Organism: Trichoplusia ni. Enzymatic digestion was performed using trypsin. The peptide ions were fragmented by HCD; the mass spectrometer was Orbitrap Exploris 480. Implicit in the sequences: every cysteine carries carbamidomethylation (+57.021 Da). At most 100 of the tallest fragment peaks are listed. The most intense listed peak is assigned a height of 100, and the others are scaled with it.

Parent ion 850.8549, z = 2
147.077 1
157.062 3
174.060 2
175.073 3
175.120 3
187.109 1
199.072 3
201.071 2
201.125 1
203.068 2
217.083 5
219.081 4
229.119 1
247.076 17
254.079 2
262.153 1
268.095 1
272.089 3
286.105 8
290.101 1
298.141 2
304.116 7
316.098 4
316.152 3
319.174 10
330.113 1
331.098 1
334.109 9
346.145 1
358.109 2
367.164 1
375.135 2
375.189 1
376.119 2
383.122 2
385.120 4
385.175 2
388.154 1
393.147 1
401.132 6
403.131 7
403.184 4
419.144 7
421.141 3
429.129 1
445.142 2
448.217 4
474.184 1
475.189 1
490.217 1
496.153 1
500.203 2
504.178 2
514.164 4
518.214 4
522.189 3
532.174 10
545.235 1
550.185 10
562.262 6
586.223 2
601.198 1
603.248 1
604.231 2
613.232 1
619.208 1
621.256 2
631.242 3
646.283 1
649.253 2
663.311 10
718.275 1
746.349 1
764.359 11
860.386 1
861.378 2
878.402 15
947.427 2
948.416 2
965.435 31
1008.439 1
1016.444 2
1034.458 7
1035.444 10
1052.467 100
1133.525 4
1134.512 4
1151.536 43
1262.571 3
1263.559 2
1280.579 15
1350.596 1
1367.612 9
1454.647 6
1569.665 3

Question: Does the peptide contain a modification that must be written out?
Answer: The answer is no.

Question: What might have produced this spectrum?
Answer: MDSSEVSSNTTNEGSR (confidence 0.99)

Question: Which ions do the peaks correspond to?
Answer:
mz,ion
147.077,int(SS-CO)
157.062,int(SS-H2O)
175.073,int(SS)
175.120,y1
187.109,int(VS)
199.072,int(SE-H2O)
201.125,int(EV-CO)
203.068,int(DS)
217.083,int(SE)
219.081,a2
229.119,int(EV)
247.076,b2
262.153,y2
272.089,int(DSS-H2O)
286.105,int(SSE-H2O)
290.101,int(DSS)
298.141,int(SEV-H2O)
304.116,int(SSE)
316.098,b3-H2O
316.152,int(SEV)
319.174,y3
334.109,b3
393.147,a4
403.131,b4-H2O
403.184,int(SSEV)
419.144,int(DSSE)
421.141,b4
448.217,y4
522.189,a5
532.174,b5-H2O
545.235,y5-NH3
550.185,b5
562.262,y5
621.256,a6
631.242,b6-H2O
646.283,y6-NH3
649.253,b6
663.311,y6
718.275,b7-H2O
746.349,y7-H2O
764.359,y7
860.386,y8-H2O
861.378,y8-NH3
878.402,y8
947.427,y9-H2O
948.416,y9-NH3
965.435,y9
1034.458,y10-H2O
1035.444,y10-NH3
1052.467,y10
1133.525,y11-H2O
1134.512,y11-NH3
1151.536,y11
1262.571,y12-H2O
1263.559,y12-NH3
1280.579,y12
1350.596,y13-NH3
1367.612,y13
1454.647,y14
1569.665,y15